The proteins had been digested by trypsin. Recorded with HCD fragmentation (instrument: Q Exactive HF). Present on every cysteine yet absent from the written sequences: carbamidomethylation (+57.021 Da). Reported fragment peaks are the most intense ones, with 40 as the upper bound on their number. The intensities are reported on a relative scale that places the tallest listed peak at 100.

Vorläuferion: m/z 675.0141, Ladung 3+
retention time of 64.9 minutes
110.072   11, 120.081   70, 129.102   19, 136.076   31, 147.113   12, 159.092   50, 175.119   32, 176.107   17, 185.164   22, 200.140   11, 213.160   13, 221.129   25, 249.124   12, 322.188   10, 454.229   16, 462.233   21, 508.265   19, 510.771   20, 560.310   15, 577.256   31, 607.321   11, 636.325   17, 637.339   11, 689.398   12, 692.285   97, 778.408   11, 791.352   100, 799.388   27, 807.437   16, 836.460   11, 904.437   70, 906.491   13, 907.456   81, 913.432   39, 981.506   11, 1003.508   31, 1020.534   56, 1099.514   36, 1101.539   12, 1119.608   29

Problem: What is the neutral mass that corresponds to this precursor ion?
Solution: M = (m/z − 1.00728) × 3 = 2022.020 Da.

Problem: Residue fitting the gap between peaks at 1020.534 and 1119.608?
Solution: The interval measures 99.074 and matches valine (V), residue mass 99.068.

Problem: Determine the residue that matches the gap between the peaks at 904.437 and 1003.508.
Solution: Spacing 99.071 -> valine (V), residue mass 99.068.

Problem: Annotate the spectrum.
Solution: y1 = 175.119, y4 = 462.233, y5 = 577.256, y6 = 692.285, y7 = 791.352, y8 = 904.437, y9 = 1003.508, b7 = 778.408, b8 = 907.456, b8²⁺ = 454.229, b9 = 1020.534, b9²⁺ = 510.771, b10 = 1119.608, b10²⁺ = 560.310, int. IV-CO = 185.164, int. IV = 213.160, immonium H = 110.072

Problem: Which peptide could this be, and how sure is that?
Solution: SPHTLLEEIVLVDDASER
Match probability: 0.99

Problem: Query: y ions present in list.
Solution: y1, y4, y5, y6, y7, y8 and y9.